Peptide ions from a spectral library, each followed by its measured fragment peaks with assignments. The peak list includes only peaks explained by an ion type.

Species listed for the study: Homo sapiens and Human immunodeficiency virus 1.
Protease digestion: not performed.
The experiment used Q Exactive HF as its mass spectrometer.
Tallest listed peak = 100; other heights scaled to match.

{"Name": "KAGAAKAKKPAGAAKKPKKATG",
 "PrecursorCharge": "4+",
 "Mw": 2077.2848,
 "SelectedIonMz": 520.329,
 "peak_list": [[177.086, 2, "y2"], [183.112, 1, "b2-NH3"], [200.139, 3, "b2"], [226.154, 1, "KP internal"], [257.197, 1, "KK internal"], [271.139, 1, "AGAA internal"], [363.734, 2, "b8++"], [368.191, 1, "PAGAA internal"], [376.217, 2, "y4"], [399.234, 2, "b5"], [419.267, 2, "b9-NH3++"], [450.617, 2, "b15+++"], [527.329, 3, "b6"], [568.365, 1, "b18+++"], [598.365, 2, "b7"], [601.366, 11, "y6"], [627.057, 2, "y20+++"], [666.907, 1, "b15-NH3++"], [726.460, 5, "b8"], [729.460, 5, "y7"], [854.553, 8, "b9"], [857.555, 1, "y8"], [993.620, 3, "b21-NH3++"], [1056.649, 2, "y11"], [1127.686, 2, "y12"], [1150.703, 3, "b13"], [1206.722, 3, "y13-H2O"], [1221.736, 6, "b14"], [1224.734, 33, "y13"], [1349.831, 5, "b15"], [1352.833, 6, "y14"], [1477.928, 5, "b16"], [1551.959, 4, "y16"], [1879.155, 21, "y20"], [1932.177, 5, "y21-H2O"], [1950.190, 49, "y21"], [2078.285, 100, "precursor"]]}
Probability correct: 99%

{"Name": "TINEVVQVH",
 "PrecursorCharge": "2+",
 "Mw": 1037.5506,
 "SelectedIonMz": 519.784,
 "peak_list": [[72.081, 42, "immonium V"], [74.060, 9, "a1"], [84.044, 8, "immonium E-H2O"], [86.096, 68, "immonium L/I"], [101.071, 7, "immonium Q"], [102.055, 5, "immonium E"], [110.071, 42, "immonium H"], [156.076, 34, "y1"], [187.144, 100, "a2"], [200.139, 4, "IN-CO internal"], [215.138, 18, "b2"], [228.134, 6, "IN internal"], [244.092, 7, "NE internal"], [255.145, 6, "y2"], [327.202, 4, "VVQ internal"], [343.160, 8, "NEV internal"], [365.193, 5, "y3-H2O"], [383.203, 4, "y3"], [482.271, 10, "y4"], [581.339, 5, "y5"], [824.424, 10, "y7"]]}
Probability correct: 99%

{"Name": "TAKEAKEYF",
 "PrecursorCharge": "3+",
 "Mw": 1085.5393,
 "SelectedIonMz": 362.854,
 "peak_list": [[84.044, 15, "immonium E-H2O"], [84.081, 25, "immonium K-NH3"], [120.081, 100, "immonium F"], [136.075, 29, "immonium Y"], [145.097, 23, "a2"], [166.086, 42, "y1"], [173.092, 11, "b2"], [200.139, 8, "AK internal"], [311.170, 4, "AKE-H2O internal"], [329.149, 2, "y2"], [329.181, 5, "AKE internal"], [430.230, 4, "b4"], [501.265, 3, "b5"], [740.391, 10, "b7-H2O"], [758.402, 7, "b7"], [786.364, 4, "y6"], [893.470, 25, "a8"], [897.431, 3, "y7-NH3"], [903.455, 4, "b8-H2O"], [914.460, 5, "y7"], [921.464, 7, "b8"], [985.496, 9, "y8"]]}
Probability correct: 99%

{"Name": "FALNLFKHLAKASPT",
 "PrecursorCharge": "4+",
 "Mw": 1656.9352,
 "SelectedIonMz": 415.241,
 "peak_list": [[120.066, 1, "y1"], [120.081, 100, "immonium F"], [157.133, 18, "AL-CO internal"], [185.128, 5, "AL internal"], [191.118, 11, "a2"], [199.107, 2, "y2-H2O"], [200.139, 5, "AK internal"], [217.118, 11, "y2"], [219.113, 6, "b2"], [228.134, 6, "LN internal"], [233.165, 2, "LF-CO internal"], [261.160, 1, "LF internal"], [276.170, 2, "FK internal"], [299.171, 2, "ALN internal"], [304.150, 2, "y3"], [375.202, 2, "NLF internal"], [446.240, 1, "b4"], [503.282, 1, "y5"], [574.319, 3, "y6"], [687.403, 2, "y7"], [824.461, 6, "y8"], [1099.623, 2, "y10"], [1212.709, 3, "y11"], [1308.741, 1, "y12-H2O"], [1326.749, 6, "y12"], [1510.869, 1, "y14"]]}
Probability correct: 99%